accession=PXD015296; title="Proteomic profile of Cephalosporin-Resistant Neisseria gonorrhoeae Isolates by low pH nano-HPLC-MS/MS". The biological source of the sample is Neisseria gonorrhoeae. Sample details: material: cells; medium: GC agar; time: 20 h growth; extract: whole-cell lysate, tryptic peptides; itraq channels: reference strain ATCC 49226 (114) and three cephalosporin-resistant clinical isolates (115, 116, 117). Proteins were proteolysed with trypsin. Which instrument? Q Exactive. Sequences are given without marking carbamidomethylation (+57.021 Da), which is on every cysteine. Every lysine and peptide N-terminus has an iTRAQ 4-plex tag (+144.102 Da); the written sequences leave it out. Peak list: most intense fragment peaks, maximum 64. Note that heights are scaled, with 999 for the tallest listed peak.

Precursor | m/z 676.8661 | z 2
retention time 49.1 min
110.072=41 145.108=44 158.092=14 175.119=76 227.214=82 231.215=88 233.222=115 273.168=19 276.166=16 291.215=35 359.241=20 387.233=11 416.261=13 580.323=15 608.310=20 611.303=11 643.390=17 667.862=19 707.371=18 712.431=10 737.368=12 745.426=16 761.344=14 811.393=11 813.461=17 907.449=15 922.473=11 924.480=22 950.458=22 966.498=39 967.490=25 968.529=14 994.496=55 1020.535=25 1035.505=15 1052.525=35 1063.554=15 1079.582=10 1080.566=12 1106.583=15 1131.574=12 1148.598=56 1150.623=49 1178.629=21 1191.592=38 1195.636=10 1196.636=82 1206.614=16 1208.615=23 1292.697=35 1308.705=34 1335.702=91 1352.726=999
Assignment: QLAEVGTEIAR and a sodium ion in place of a proton (+21.982 Da), position not fixed by the fragments [tentative]
Labelled peaks:
110.072=41[?] 145.108=44[cleaved tag] 158.092=14[y1-NH3+] 175.119=76[y1+] 227.214=82[?] 231.215=88[?] 233.222=115[?] 273.168=19[b1+] 276.166=16[?] 291.215=35[?] 359.241=20[y3+] 387.233=11[?] 416.261=13[?] 580.323=15[a4+] 608.310=20[b4+] 611.303=11[?] 643.390=17[?] 667.862=19[p-H2O++] 707.371=18[b5+] 712.431=10[?] 737.368=12[?] 745.426=16[y7+] 761.344=14[?] 811.393=11[?] 813.461=17[?] 907.449=15[?] 922.473=11[?] 924.480=22[?] 950.458=22[y9-NH3+] 966.498=39[a8+] 967.490=25[y9+] 968.529=14[?] 994.496=55[b8+] 1020.535=25[?] 1035.505=15[?] 1052.525=35[?] 1063.554=15[y10-NH3+] 1079.582=10[?] 1080.566=12[y10+] 1106.583=15[?] 1131.574=12[?] 1148.598=56[?] 1150.623=49[a10+] 1178.629=21[b10+] 1191.592=38[?] 1195.636=10[?] 1196.636=82[?] 1206.614=16[?] 1208.615=23[?] 1292.697=35[?] 1308.705=34[?] 1335.702=91[?] 1352.726=999[p+]